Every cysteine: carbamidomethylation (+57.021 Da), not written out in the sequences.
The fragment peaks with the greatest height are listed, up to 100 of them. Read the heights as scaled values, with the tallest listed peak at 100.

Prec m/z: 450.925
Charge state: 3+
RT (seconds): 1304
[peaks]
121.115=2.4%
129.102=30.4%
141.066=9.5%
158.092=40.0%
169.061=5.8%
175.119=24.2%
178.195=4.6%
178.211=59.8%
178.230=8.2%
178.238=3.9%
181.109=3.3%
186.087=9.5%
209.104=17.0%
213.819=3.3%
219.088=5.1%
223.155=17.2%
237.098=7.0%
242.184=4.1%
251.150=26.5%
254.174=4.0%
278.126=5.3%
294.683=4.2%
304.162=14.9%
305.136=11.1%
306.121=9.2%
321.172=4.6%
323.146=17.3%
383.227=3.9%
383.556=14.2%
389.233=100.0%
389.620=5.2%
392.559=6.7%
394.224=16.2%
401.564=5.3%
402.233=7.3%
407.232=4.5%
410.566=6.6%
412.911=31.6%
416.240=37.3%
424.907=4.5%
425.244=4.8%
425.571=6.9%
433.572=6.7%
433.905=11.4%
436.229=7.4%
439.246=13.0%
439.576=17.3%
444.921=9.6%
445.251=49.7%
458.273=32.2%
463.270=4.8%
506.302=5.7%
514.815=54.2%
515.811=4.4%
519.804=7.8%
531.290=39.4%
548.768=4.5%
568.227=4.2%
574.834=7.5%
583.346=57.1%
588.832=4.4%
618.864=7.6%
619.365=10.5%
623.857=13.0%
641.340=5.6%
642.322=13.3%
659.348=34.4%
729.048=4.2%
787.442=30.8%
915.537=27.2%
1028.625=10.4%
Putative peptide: NAHLKKQNLER
Match probability: 0.99
Alternatives: -
Formula: C57H99N21O17 | Share of listed intensity explained: 69% | Bonds covered: 9 of 10 | Residues whose order the peaks leave open: N8-L9
Peak identities:
- 175.119: y1
- 304.162: y2
- 531.290: y4
- 659.348: y5
- 787.442: y6
- 394.224: y6^2+
- 915.537: y7
- 458.273: y7^2+
- 1028.625: y8
- 514.815: y8^2+
- 583.346: y9^2+
- 389.233: y9^3+
- 618.864: y10^2+
- 412.911: y10^3+
- 186.087: b2
- 323.146: b3
- 436.229: b4
- 588.832: b10^2+
- 641.340: y5-H2O
- 642.322: y5-NH3
- 321.172: y5-H2O^2+
- 506.302: y8-NH3^2+
- 574.834: y9-NH3^2+
- 169.061: b2-NH3
- 305.136: b3-H2O
- 306.121: b3-NH3
- 402.233: b7-NH3^2+
- 158.092: a2
- 444.921: parent-H2O^3+
- 445.251: parent-NH3^3+
- 181.109: int AH-CO
- 209.104: int AH
- 223.155: int HL-CO
- 242.184: int LK
- 251.150: int HL
- 619.365: y10^2+ M+1

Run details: The biological source of the sample is Macaca mulatta. Recorded for this sample: material: depleted plasma; health: cortical injury of primary motor cortex; time: 14 days after injury (before second infusion). Digestion protease: trypsin. Fragmentation by HCD; spectra measured on Orbitrap Fusion Lumos.